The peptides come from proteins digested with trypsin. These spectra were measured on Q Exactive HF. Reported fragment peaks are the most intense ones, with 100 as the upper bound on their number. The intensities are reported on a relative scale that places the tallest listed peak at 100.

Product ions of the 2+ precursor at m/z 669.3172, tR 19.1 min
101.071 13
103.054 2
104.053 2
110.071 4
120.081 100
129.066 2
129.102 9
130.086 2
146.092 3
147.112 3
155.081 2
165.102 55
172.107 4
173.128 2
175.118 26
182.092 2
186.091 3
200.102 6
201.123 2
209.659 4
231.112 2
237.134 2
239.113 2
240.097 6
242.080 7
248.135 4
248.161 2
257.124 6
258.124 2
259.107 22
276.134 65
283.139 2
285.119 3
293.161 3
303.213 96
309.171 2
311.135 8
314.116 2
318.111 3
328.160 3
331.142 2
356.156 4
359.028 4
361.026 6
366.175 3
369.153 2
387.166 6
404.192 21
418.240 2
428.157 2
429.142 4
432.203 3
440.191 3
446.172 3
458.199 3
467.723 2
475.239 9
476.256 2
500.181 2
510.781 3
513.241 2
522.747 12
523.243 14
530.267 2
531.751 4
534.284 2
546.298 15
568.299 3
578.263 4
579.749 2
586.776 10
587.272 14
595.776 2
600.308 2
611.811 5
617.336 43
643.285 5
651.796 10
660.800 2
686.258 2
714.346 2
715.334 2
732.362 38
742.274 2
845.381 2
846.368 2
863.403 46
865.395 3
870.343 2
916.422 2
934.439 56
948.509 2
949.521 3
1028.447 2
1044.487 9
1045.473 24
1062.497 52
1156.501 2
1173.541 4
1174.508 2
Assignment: FQQAMDAAGDKR
Probability correct: 0.99
Mods: none
Theoretical neutral mass: 1336.6194 Da
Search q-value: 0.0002
Measured neutral mass: 1336.620 Da
Residues the ladder does not order: A8-G9
Assignments: 101.071 is immonium Q; 104.053 is immonium M; 120.081 is immonium F; 129.066 is AG internal; 172.107 is QA-CO internal; 175.118 is y1; 200.102 is QA internal; 257.124 is QQ internal; 258.124 is b2-H2O; 259.107 is b2-NH3; 276.134 is b2; 303.213 is y2; 309.171 is y6++; 318.111 is AMD internal; 328.160 is QQA internal; 331.142 is QAM internal; 387.166 is b3-NH3; 404.192 is b3; 418.240 is y3; 432.203 is y8++; 446.172 is QAMD internal; 458.199 is b4-NH3; 467.723 is y9++; 522.747 is y10-H2O++; 523.243 is y10-NH3++; 531.751 is y10++; 546.298 is y5; 586.776 is y11-H2O++; 587.272 is y11-NH3++; 595.776 is y11++; 600.308 is y6-NH3; 617.336 is y6; 660.800 is prec-NH3++; 714.346 is y7-H2O; 715.334 is y7-NH3; 732.362 is y7; 846.368 is y8-NH3; 863.403 is y8; 916.422 is y9-H2O; 934.439 is y9; 1044.487 is y10-H2O; 1045.473 is y10-NH3; 1062.497 is y10